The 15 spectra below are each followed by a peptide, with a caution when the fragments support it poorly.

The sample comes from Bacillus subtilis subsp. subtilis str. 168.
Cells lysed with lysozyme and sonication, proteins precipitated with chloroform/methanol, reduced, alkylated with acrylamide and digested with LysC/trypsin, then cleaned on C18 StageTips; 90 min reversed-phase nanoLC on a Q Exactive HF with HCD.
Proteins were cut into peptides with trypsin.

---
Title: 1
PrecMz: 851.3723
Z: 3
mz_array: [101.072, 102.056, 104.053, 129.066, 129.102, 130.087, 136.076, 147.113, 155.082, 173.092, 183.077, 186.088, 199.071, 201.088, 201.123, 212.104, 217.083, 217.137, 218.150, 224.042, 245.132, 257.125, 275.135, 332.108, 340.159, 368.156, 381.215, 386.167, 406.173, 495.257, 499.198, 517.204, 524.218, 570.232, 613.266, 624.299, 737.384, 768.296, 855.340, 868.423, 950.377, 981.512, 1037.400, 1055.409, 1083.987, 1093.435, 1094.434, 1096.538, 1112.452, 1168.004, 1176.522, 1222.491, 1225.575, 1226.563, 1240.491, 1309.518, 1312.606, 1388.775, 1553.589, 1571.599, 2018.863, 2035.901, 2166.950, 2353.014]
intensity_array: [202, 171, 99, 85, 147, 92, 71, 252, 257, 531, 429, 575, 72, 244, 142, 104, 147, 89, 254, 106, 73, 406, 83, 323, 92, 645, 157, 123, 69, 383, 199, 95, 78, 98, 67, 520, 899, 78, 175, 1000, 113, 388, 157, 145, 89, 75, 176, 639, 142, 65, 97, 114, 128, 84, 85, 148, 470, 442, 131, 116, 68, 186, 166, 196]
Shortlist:
1. EAGQMAEHNSGQSEDLMLENYAK | 99%
Annotated peaks: y1 at 147.113, y2 at 218.150, y3 at 381.215, y4 at 495.257, y5 at 624.299, y6 at 737.384, y7 at 868.423, y8 at 981.512, y9 at 1096.538, y10 at 1225.575, y11 at 1312.606, y18 at 2035.901, y19 at 2166.950, y19++ at 1083.987, y21++ at 1176.522, b2 at 201.088, b4 at 386.167, b5 at 517.204, b10 at 1055.409, b11 at 1112.452, b12 at 1240.491, b15 at 1571.599, b21++ at 1168.004, y1-H2O at 129.102, y1-NH3 at 130.087, y2-NH3 at 201.123, y18-NH3 at 2018.863, b2-H2O at 183.077, b4-H2O at 368.156, b5-H2O at 499.198, b6-H2O at 570.232, b9-H2O at 950.377, b10-H2O at 1037.400, b11-H2O at 1094.434, b12-H2O at 1222.491, b13-H2O at 1309.518, b15-H2O at 1553.589, a1 at 102.056, a2 at 173.092, int. AG at 129.066, int. GQ at 186.088, int. SE-H2O at 199.071, int. SE at 217.083, int. LM-CO at 217.137, int. LM at 245.132, int. AGQ at 257.125, int. SED at 332.108, immonium Q at 101.072, immonium M at 104.053, immonium Y at 136.076

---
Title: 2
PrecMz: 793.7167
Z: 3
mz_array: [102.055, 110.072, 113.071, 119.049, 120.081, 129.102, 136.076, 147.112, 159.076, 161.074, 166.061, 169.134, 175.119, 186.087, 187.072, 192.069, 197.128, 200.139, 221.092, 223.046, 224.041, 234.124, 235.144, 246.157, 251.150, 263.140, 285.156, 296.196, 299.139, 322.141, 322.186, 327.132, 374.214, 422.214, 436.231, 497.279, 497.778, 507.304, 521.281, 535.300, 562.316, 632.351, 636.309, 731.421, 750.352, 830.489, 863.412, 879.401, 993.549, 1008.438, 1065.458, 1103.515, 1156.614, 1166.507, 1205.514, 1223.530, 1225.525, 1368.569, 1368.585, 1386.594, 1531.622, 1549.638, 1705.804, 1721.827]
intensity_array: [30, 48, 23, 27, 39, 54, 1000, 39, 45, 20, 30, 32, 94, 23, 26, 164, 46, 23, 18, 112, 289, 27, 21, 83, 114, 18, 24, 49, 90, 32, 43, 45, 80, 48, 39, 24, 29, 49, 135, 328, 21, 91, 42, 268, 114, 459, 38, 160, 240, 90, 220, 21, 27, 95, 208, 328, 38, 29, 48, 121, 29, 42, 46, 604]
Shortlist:
1. IHANVPVVYYGTGEENDFQAR | 99%
Annotated peaks: y1 at 175.119, y2 at 246.157, y3 at 374.214, y4 at 521.281, y5 at 636.309, y6 at 750.352, y7 at 879.401, y8 at 1008.438, y9 at 1065.458, y10 at 1166.507, y11 at 1223.530, y12 at 1386.594, b2 at 251.150, b3 at 322.186, b4 at 436.231, b5 at 535.300, b6 at 632.351, b7 at 731.421, b8 at 830.489, b9 at 993.549, b9++ at 497.279, b10 at 1156.614, y11-H2O at 1205.514, y12-H2O at 1368.585, b16-H2O++ at 863.412, a5 at 507.304, int. GT at 159.076, int. VP-CO at 169.134, int. AN at 186.087, int. GE at 187.072, int. VP at 197.128, int. YG at 221.092, int. VY-CO at 235.144, int. VY at 263.140, int. ANV at 285.156, int. VPV at 296.196, int. YY-CO at 299.139, int. YGT at 322.141, int. YY at 327.132, int. HANV at 422.214, immonium E at 102.055, immonium H at 110.072, immonium F at 120.081, immonium Y at 136.076, b9++ 13C at 497.778

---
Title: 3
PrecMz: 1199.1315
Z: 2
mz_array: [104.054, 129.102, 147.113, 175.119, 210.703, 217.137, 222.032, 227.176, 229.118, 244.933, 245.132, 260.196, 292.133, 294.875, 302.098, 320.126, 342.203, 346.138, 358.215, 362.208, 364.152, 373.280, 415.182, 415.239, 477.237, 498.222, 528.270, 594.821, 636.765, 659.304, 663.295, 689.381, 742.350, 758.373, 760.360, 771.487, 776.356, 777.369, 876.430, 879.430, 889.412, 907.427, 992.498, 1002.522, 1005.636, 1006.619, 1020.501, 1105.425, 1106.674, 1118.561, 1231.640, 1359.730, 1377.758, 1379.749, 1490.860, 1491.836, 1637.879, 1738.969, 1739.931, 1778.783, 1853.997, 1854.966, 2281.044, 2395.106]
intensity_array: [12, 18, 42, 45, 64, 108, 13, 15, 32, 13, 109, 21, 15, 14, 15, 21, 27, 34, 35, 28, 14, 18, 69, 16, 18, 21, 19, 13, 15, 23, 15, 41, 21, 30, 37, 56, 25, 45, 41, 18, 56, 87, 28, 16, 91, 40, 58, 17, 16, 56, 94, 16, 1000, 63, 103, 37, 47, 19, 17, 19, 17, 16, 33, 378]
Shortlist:
1. MLLGEDTFLPC[+71.0371]TPHGIVELLK | 90%
Annotated peaks: y1 at 147.113, y2 at 260.196, y3 at 373.280, y7 at 771.487, y10 at 1106.674, y12 at 1377.758, y12++ at 689.381, y13 at 1490.860, y14 at 1637.879, y15 at 1738.969, y16 at 1853.997, b2 at 245.132, b3 at 358.215, b4 at 415.239, b6 at 659.304, b7 at 760.360, b8 at 907.427, b9 at 1020.501, y1-H2O at 129.102, y12-H2O at 1359.730, b7-H2O at 742.350, b8-H2O at 889.412, a2 at 217.137, a8 at 879.430, int. LL at 227.176, int. VE at 229.118, int. GED at 302.098, int. IVE at 342.203, int. DTF-H2O at 346.138, int. TFL at 362.208, int. DTF at 364.152, int. LGED at 415.182, int. DTFL at 477.237, immonium M at 104.054

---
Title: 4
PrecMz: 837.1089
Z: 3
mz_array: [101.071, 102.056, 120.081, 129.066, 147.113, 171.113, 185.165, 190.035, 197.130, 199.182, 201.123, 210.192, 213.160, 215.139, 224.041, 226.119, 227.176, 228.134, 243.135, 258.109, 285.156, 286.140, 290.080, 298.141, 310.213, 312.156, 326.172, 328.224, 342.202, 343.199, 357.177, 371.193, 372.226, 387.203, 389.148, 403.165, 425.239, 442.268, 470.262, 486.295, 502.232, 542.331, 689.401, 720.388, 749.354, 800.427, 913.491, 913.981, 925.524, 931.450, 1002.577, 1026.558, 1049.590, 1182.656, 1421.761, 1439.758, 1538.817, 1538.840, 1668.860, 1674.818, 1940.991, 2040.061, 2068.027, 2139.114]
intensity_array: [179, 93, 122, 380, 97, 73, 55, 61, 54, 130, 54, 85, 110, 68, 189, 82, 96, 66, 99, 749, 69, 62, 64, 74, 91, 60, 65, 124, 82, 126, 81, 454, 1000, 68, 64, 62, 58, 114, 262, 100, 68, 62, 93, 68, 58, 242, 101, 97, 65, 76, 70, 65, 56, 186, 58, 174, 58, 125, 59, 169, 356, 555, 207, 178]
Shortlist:
1. GAELVVDC[+71.0371]LVEQGVTHVFGIPGAK | 90%
Annotated peaks: y1 at 147.113, y4 at 372.226, y6 at 542.331, y7 at 689.401, y9 at 925.524, y12 at 1182.656, y14 at 1439.758, y14++ at 720.388, y15 at 1538.840, y17++ at 913.491, y18 at 1940.991, y19 at 2040.061, y20 at 2139.114, b2 at 129.066, b3 at 258.109, b4 at 371.193, b5 at 470.262, y2-NH3 at 201.123, y14-H2O at 1421.761, a2 at 101.071, a4 at 343.199, a5 at 442.268, int. GI at 171.113, int. LV-CO at 185.165, int. LV at 213.160, int. EL-CO at 215.139, int. PGA at 226.119, int. EL at 243.135, int. QGV at 285.156, int. DC[+71.0371] at 290.080, int. ELV at 342.202, int. VEQ at 357.177, int. C[+71.0371]LV at 387.203, int. VDC[+71.0371] at 389.148, int. DC[+71.0371]L at 403.165, int. VDC[+71.0371]L at 502.232, immonium E at 102.056, immonium F at 120.081

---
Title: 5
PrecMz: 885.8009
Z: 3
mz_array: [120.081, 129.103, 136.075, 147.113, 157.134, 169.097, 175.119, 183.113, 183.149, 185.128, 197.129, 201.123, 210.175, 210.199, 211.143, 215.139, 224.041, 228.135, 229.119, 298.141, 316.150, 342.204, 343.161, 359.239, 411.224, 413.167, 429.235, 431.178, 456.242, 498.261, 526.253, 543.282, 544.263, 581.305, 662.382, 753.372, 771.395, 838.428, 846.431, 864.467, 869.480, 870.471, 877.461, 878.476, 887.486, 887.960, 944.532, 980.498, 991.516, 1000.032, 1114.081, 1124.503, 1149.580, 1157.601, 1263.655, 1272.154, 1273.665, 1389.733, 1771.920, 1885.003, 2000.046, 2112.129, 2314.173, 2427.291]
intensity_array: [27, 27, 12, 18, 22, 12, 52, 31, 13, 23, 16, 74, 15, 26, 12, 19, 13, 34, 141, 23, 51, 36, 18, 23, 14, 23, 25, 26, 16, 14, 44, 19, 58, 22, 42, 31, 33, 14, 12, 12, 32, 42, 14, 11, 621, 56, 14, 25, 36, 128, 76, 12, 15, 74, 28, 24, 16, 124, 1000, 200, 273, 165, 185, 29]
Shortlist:
1. IDLSDLNIPAVDVEIRDDTVSSLR | 90%
Annotated peaks: y1 at 175.119, y6 at 662.382, y12 at 1389.733, y16 at 1771.920, y17 at 1885.003, y18++ at 1000.032, y19 at 2112.129, y20++ at 1114.081, y21 at 2314.173, y21++ at 1157.601, y22 at 2427.291, b2 at 229.119, b3 at 342.204, b4 at 429.235, b5 at 544.263, b7 at 771.395, y16-H2O++ at 877.461, y18-NH3++ at 991.516, b4-H2O at 411.224, b5-H2O at 526.253, b7-H2O at 753.372, a2 at 201.123, int. PA at 169.097, int. IP-CO at 183.149, int. IP at 211.143, int. LN at 228.135, int. DLS-H2O at 298.141, int. DLS at 316.150, int. DLN at 343.161, int. DLSD at 431.178, int. DLNI at 456.242

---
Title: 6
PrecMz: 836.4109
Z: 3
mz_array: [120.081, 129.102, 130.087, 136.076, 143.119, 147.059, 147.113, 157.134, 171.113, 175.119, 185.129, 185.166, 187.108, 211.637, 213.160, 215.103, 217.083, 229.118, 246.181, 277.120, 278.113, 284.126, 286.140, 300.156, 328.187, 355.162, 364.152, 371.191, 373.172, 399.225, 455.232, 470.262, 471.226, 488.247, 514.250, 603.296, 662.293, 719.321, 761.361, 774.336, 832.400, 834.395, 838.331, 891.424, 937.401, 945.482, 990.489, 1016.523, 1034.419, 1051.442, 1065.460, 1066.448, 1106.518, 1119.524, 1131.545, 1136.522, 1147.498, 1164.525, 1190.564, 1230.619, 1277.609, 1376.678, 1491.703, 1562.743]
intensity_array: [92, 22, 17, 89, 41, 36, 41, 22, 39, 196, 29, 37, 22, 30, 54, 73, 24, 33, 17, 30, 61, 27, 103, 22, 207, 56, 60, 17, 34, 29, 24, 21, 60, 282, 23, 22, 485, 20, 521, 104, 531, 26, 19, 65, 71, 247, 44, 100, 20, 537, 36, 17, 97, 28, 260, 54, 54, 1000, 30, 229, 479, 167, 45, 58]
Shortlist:
1. VPSTEEMYNIIVDALAVC[+71.0371]PTDR | 90%
Annotated peaks: y1 at 175.119, y4 at 488.247, y5 at 662.293, y6 at 761.361, y7 at 832.400, y8 at 945.482, y9 at 1016.523, y10 at 1131.545, y11 at 1230.619, b5 at 514.250, b7 at 774.336, b8 at 937.401, b9 at 1051.442, b10 at 1164.525, b11 at 1277.609, b12 at 1376.678, b13 at 1491.703, b14 at 1562.743, b9-NH3 at 1034.419, b10-NH3 at 1147.498, int. AV-CO at 143.119, int. AL-CO at 157.134, int. AV at 171.113, int. AL at 185.129, int. IV-CO at 185.166, int. VD-CO at 187.108, int. IV at 213.160, int. VD at 215.103, int. TD at 217.083, int. YN at 278.113, int. PST at 286.140, int. DAL at 300.156, int. IVD at 328.187, int. DALA at 371.191, int. IVDA at 399.225, immonium Y at 136.076

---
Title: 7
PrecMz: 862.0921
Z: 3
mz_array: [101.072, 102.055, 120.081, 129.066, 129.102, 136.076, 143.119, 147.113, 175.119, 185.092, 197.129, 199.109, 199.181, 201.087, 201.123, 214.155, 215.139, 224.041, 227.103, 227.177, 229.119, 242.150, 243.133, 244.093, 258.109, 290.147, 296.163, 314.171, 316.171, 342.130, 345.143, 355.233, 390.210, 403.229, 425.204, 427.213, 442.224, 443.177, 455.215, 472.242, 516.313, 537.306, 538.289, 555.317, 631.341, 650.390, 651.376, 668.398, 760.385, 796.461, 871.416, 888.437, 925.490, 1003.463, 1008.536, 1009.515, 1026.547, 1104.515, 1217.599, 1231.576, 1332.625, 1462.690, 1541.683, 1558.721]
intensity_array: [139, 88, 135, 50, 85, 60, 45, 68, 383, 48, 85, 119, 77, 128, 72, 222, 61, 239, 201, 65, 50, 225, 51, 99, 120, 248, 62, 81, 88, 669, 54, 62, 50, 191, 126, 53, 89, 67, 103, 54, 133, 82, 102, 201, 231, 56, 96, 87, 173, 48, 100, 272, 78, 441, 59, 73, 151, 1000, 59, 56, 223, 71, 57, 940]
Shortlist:
1. QIAELLQETPEDITDQEDLLDR | 99%
Annotated peaks: y1 at 175.119, y2 at 290.147, y3 at 403.229, y4 at 516.313, y5 at 631.341, y5++ at 316.171, y6 at 760.385, y7 at 888.437, y8 at 1003.463, y9 at 1104.515, y10 at 1217.599, y11 at 1332.625, y13 at 1558.721, b2 at 242.150, b4 at 442.224, b5 at 555.317, b6 at 668.398, b7 at 796.461, b8 at 925.490, b9 at 1026.547, y7-NH3 at 871.416, y13-NH3 at 1541.683, b3-NH3 at 296.163, b4-NH3 at 425.204, b5-H2O at 537.306, b5-NH3 at 538.289, b6-H2O at 650.390, b6-NH3 at 651.376, b9-H2O at 1008.536, b9-NH3 at 1009.515, a1 at 101.072, a2 at 214.155, int. IT-H2O at 197.129, int. TP at 199.109, int. LL-CO at 199.181, int. AE at 201.087, int. DI-CO at 201.123, int. IT at 215.139, int. PE at 227.103, int. LL at 227.177, int. DI at 229.119, int. EL at 243.133, int. DQ at 244.093, int. QE at 258.109, int. IAE at 314.171, int. PED at 342.130, int. TDQ at 345.143, int. LLQ at 355.233, int. TPED at 443.177, int. PEDI at 455.215, int. LQET at 472.242, immonium E at 102.055

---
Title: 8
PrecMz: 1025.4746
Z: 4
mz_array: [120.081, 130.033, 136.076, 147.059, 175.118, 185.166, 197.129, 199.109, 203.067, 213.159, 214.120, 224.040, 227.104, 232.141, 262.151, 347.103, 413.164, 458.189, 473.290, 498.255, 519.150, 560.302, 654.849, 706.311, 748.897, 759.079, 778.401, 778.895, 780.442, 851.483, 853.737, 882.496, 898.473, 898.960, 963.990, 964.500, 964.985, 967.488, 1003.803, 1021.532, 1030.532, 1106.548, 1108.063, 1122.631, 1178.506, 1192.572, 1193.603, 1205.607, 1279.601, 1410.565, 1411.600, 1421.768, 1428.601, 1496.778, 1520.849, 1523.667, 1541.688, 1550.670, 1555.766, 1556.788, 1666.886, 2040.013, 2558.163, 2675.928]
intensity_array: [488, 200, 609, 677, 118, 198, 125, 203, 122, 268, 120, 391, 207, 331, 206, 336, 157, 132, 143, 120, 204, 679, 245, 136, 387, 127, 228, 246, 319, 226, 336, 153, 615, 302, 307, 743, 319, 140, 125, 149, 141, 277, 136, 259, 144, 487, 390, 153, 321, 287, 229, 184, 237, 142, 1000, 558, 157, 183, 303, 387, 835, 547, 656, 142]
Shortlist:
1. DSFNVVDHYTYSIC[+71.0371]GDGDLMEGISSEAASLAGHLQLGR | 90%
Annotated peaks: y1 at 175.118, y2 at 232.141, y4 at 473.290, y7 at 780.442, y8 at 851.483, y11 at 1122.631, y15 at 1496.778, y15++ at 748.897, y17 at 1666.886, y18++ at 898.473, y19++ at 963.990, y22++ at 1106.548, y24++ at 1192.572, y25 at 2558.163, y25++ at 1279.601, b2 at 203.067, b10 at 1178.506, b12 at 1428.601, b13 at 1541.688, b12-NH3 at 1411.600, b13-H2O at 1523.667, int. NV at 214.120, int. C[+71.0371]GD at 347.103, immonium F at 120.081, immonium Y at 136.076

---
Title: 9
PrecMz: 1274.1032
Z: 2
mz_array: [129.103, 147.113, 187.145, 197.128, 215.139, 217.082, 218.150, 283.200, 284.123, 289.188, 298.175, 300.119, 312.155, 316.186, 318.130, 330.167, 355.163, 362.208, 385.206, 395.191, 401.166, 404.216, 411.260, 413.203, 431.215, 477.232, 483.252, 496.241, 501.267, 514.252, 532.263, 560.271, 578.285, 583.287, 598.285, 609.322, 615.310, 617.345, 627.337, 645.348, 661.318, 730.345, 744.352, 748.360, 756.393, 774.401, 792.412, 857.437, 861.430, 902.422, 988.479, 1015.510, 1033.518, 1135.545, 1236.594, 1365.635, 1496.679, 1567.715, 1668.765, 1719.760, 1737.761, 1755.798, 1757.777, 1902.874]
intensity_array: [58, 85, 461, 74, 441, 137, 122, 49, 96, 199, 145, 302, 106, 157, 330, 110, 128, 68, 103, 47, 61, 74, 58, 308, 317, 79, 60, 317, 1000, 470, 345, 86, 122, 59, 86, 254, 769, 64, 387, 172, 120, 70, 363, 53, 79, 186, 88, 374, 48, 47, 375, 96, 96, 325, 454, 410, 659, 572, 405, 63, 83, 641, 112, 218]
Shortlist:
1. TITDTLFSTAMETFMLENPDAAK | 99%
Annotated peaks: y1 at 147.113, y2 at 218.150, y3 at 289.188, y4 at 404.216, y5 at 501.267, y6 at 615.310, y7 at 744.352, y8 at 857.437, y9 at 988.479, y10 at 1135.545, y11 at 1236.594, y12 at 1365.635, y13 at 1496.679, y14 at 1567.715, y15 at 1668.765, y16 at 1755.798, y17 at 1902.874, b2 at 215.139, b3 at 316.186, b4 at 431.215, b5 at 532.263, b6 at 645.348, b7 at 792.412, y1-H2O at 129.103, y5-H2O at 483.252, y6-NH3 at 598.285, b2-H2O at 197.128, b3-H2O at 298.175, b4-H2O at 413.203, b5-H2O at 514.252, b6-H2O at 627.337, b7-H2O at 774.401, b8-H2O at 861.430, b10-H2O at 1033.518, a2 at 187.145, int. TD at 217.082, int. PDA at 284.123, int. TDT-H2O at 300.119, int. ITD-H2O at 312.155, int. TDT at 318.130, int. ITD at 330.167, int. PDAA at 355.163, int. TLF at 362.208, int. DTLF at 477.232

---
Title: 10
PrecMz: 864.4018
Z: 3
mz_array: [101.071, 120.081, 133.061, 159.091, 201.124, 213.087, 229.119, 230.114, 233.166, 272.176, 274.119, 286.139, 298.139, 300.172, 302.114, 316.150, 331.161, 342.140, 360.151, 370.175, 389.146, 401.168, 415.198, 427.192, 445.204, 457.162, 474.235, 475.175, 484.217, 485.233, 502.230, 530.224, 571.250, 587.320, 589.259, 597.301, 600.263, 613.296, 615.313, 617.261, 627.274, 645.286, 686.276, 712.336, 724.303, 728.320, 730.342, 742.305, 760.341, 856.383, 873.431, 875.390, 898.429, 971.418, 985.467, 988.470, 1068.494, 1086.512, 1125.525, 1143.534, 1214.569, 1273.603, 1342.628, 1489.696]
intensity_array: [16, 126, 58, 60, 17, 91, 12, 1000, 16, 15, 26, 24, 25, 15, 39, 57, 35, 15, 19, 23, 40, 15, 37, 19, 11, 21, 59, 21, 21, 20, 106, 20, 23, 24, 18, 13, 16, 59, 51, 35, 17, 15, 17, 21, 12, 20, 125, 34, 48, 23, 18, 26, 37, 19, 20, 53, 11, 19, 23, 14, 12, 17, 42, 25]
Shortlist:
1. SDLGKDASREGDDGDQALGSVQGSAR | 60%
Annotated peaks: y20++ at 988.470, b3 at 316.150, y6-H2O++ at 300.172, y14-H2O at 1342.628, b3-H2O at 298.139, immonium Q at 101.071

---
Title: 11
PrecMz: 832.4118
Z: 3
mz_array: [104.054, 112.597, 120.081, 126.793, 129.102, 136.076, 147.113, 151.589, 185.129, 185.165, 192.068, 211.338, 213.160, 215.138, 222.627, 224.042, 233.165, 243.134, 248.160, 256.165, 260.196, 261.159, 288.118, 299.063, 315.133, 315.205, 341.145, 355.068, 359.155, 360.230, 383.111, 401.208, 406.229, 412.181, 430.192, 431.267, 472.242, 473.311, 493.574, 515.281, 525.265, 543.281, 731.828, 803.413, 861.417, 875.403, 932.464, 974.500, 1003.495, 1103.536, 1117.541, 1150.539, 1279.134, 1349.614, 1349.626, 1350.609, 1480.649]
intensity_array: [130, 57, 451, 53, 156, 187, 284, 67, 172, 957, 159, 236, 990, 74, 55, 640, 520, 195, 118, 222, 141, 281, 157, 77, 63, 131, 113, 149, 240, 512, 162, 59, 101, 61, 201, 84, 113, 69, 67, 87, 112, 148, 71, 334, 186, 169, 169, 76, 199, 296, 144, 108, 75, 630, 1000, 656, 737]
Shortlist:
1. VIFIASEAAIMPSQEMAHYSATK | 90%
Annotated peaks: y1 at 147.113, y2 at 248.160, y4 at 406.229, y12 at 1349.614, y13 at 1480.649, b2 at 213.160, b3 at 360.230, b4 at 473.311, y1-H2O at 129.102, y3-NH3++ at 151.589, y13-H2O++ at 731.828, a2 at 185.165, int. AAI at 256.165, int. ASE at 288.118, int. ASEA at 359.155, immonium M at 104.054, immonium F at 120.081, immonium Y at 136.076, y12 13C at 1350.609

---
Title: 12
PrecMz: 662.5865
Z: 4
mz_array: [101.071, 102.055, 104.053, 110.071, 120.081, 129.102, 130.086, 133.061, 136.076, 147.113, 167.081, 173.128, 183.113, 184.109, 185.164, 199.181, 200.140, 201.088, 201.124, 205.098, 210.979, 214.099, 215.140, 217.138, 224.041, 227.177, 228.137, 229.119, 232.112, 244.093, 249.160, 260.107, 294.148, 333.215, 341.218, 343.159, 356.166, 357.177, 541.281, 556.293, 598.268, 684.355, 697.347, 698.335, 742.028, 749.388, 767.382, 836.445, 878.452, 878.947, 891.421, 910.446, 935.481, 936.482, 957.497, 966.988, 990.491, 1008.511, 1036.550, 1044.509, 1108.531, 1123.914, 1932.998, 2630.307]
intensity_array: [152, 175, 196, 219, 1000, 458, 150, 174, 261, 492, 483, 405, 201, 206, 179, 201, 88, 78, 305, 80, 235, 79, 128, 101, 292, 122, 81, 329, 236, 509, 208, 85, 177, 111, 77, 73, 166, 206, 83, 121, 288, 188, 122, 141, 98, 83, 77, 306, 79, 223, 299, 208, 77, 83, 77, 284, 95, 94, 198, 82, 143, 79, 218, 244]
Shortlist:
1. QMLDQVLDAFHIKPDFDLNIM[Oxidation]K | 90%
Annotated peaks: y1 at 147.113, y2 at 294.148, y6 at 749.388, y9 at 1108.531, y15++ at 910.446, y16 at 1932.998, y16++ at 966.988, b2 at 260.107, y1-H2O at 129.102, y1-NH3 at 130.086, y7-H2O at 878.452, b3-NH3 at 356.166, b5-H2O at 598.268, b6-H2O at 697.347, a1 at 101.071, a2 at 232.112, int. QVL at 341.218, int. DQV at 343.159, int. LDQ at 357.177, immonium M at 104.053, immonium H at 110.071, immonium F at 120.081

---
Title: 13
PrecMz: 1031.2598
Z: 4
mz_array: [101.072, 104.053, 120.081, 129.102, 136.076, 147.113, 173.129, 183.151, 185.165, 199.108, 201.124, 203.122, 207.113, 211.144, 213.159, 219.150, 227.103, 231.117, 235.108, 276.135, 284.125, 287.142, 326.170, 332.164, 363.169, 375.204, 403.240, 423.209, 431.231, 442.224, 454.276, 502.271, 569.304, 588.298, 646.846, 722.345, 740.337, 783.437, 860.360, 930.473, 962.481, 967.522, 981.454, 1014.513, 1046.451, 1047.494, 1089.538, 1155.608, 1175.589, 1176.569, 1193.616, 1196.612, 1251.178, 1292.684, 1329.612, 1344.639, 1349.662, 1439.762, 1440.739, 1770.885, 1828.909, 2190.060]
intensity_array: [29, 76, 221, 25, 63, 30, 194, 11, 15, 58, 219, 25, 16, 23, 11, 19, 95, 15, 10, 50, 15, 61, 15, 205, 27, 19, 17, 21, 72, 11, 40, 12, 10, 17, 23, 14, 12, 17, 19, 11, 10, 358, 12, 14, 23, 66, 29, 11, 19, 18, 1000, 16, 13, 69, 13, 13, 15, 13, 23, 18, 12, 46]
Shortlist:
1. SLMVAQNDIEIDKEALQQYMSFQFVPEPSTLDAHVK | 90%
Annotated peaks: y1 at 147.113, y4 at 454.276, y5 at 569.304, y7 at 783.437, y9 at 967.522, y11 at 1193.616, y12 at 1292.684, y12++ at 646.846, y13 at 1439.762, y20++ at 1176.569, b2 at 201.124, b3 at 332.164, b4 at 431.231, b5 at 502.271, b16 at 1770.885, b19 at 2190.060, y1-H2O at 129.102, a2 at 173.129, a4 at 403.240, int. PE-CO at 199.108, int. MV-CO at 203.122, int. SF-CO at 207.113, int. PE at 227.103, int. MV at 231.117, int. SF at 235.108, int. FQ at 276.135, int. VPE at 326.170, int. SFQ at 363.169, int. QFV at 375.204, immonium Q at 101.072, immonium M at 104.053, immonium F at 120.081, immonium Y at 136.076

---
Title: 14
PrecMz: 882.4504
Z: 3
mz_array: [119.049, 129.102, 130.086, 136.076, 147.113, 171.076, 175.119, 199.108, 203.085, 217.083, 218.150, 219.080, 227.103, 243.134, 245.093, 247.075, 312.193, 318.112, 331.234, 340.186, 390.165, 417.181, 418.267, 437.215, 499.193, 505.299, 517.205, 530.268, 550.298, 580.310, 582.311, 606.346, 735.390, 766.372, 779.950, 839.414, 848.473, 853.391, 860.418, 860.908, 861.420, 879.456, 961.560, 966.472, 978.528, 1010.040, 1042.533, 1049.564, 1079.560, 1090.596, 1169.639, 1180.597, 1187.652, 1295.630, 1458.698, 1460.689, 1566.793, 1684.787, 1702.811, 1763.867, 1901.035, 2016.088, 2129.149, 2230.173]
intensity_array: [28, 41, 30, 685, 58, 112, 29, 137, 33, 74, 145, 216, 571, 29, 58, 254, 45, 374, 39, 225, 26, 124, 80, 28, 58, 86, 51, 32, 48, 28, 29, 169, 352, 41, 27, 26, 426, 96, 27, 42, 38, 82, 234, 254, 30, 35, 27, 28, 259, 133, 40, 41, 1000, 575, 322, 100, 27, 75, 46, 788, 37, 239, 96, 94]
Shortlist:
1. DMAVLADHLITDYPEILETSSIAK | 99%
Annotated peaks: y1 at 147.113, y2 at 218.150, y3 at 331.234, y4 at 418.267, y5 at 505.299, y6 at 606.346, y7 at 735.390, y8 at 848.473, y9 at 961.560, y10 at 1090.596, y11 at 1187.652, y14 at 1566.793, b2 at 247.075, b3 at 318.112, b4 at 417.181, b5 at 530.268, b8 at 853.391, b9 at 966.472, b10 at 1079.560, b11 at 1180.597, b12 at 1295.630, b13 at 1458.698, b15 at 1684.787, y1-H2O at 129.102, y1-NH3 at 130.086, y11-H2O at 1169.639, a2 at 219.080, int. PE-CO at 199.108, int. MA at 203.085, int. TD at 217.083, int. PE at 227.103, int. EI at 243.134, int. PEI at 340.186, int. YPE at 390.165, int. LADH at 437.215, int. PEILE at 582.311, immonium Y at 136.076

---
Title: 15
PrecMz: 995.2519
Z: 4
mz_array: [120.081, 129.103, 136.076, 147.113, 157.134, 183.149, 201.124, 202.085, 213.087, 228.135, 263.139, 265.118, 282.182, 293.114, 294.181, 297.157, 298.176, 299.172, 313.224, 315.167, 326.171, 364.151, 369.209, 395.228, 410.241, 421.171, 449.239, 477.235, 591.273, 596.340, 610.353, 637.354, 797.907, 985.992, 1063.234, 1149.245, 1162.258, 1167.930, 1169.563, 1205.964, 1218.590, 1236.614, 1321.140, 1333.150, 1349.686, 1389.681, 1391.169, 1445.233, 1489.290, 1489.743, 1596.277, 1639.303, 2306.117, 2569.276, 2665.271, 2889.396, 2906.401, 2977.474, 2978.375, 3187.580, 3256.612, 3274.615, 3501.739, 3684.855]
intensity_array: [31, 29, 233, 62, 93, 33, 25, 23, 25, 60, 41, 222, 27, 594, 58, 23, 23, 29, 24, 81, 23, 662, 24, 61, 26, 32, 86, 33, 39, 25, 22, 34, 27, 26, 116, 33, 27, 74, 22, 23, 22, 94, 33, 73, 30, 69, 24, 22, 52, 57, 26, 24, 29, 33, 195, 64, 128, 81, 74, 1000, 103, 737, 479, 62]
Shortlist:
1. YEAIGGISPLAQITEQQAHNLEQHLNEIQDEITFK | 99%
Annotated peaks: y1 at 147.113, y2 at 294.181, y3 at 395.228, y5 at 637.354, y10 at 1236.614, y11 at 1349.686, y16++ at 985.992, y22 at 2665.271, y22++ at 1333.150, y23++ at 1389.681, y24 at 2906.401, y25 at 2977.474, y27 at 3187.580, y28 at 3274.615, y31 at 3501.739, y31+++ at 1167.930, b2 at 293.114, b3 at 364.151, b4 at 477.235, b6 at 591.273, b33 at 3684.855, y1-H2O at 129.103, y10-H2O at 1218.590, y24-NH3 at 2889.396, y28-H2O at 3256.612, a2 at 265.118, a4 at 449.239, int. IS at 201.124, int. NL at 228.135, int. PLA at 282.182, int. ISP at 298.176, int. AIGG at 299.172, int. GGIS at 315.167, int. PLAQ at 410.241, immonium F at 120.081, immonium Y at 136.076